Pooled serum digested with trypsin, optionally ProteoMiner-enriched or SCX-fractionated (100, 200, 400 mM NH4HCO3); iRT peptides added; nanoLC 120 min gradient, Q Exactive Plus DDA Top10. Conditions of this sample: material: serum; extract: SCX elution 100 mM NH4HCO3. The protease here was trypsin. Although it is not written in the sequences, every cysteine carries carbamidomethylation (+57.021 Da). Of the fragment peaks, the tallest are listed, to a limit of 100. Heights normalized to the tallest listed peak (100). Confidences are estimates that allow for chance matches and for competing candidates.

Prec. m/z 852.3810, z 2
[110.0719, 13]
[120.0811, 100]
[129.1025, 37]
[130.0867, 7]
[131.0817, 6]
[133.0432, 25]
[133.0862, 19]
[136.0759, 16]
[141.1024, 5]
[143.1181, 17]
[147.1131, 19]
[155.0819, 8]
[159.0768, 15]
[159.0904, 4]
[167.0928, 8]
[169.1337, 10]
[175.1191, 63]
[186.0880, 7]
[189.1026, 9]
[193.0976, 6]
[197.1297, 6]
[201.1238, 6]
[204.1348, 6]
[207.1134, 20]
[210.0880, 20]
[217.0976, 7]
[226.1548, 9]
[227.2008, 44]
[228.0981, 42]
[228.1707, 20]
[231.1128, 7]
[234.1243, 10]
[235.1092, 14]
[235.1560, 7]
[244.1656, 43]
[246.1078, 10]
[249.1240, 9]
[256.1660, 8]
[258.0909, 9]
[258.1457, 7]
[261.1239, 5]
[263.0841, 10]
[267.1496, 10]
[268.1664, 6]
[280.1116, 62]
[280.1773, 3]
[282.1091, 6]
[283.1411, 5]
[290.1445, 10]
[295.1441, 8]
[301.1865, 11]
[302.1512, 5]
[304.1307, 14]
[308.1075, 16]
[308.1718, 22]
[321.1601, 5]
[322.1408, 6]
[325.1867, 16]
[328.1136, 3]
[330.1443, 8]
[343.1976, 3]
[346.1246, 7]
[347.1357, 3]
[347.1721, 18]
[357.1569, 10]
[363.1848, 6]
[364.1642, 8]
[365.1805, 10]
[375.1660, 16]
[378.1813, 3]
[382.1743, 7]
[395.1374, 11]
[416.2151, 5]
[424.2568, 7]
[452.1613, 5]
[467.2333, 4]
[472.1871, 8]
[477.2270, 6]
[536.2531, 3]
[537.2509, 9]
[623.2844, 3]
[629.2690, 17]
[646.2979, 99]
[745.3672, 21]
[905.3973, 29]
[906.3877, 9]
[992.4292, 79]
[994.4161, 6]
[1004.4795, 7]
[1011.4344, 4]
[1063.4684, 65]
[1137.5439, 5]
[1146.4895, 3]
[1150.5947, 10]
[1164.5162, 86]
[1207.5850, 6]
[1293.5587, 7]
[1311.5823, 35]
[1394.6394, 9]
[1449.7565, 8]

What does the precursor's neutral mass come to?
The calculation (m/z − 1.00728) × 2 returns 1702.747 Da.

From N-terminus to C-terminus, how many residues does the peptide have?
15 amino acid residues.

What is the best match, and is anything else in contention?
ASSFFTASCVPCVDR 0.99

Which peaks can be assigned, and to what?
120.0811	imm F
131.0817	a2
133.0432	imm C(cam)
159.0768	b2
169.1337	internal VP-CO
175.1191	y1
197.1297	internal VP
207.1134	internal SF-CO
217.0976	internal SF-H2O
228.0981	b3-H2O
231.1128	internal FT-H2O
235.1092	internal SF
246.1078	b3
249.1240	internal FT
258.0909	internal PC
267.1496	internal FF-CO
290.1445	y2
295.1441	internal FF
304.1307	internal SSF-H2O
322.1408	internal SSF
347.1357	internal SCV
357.1569	internal CVP
364.1642	internal SFF-H2O
375.1660	b4-H2O
382.1743	internal SFF
472.1871	internal PCVD
623.2844	b6-H2O
629.2690	y5-NH3
646.2979	y5
745.3672	y6
905.3973	y7
992.4292	y8
1063.4684	y9
1164.5162	y10
1311.5823	y11

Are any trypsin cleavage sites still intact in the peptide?
None.